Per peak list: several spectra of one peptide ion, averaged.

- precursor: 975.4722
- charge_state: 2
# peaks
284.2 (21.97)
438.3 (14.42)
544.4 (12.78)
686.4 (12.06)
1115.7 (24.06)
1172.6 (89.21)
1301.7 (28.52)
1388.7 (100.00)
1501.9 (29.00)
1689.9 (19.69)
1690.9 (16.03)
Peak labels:
- y13, 1388.7
- y11, 1172.6
- y14, 1501.9
- y12, 1301.7
- y10, 1115.7
- y16, 1689.9
- y16 isotope, 1690.9
- b5-H2O, 544.4
Candidate: LM(+15.99)STLSEGGEDETPLQVK - high
Modifications: oxidation on M2 | Explained intensity: 87% | Bond coverage: 6 of 17 | Order not fixed by the main ion series: L1-M2, S3-T4, G9-K18

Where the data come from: The sample analysed here came from Zea mays. Fragmentation was carried out by HCD. Fragment m/z values are accurate only to about 0.5.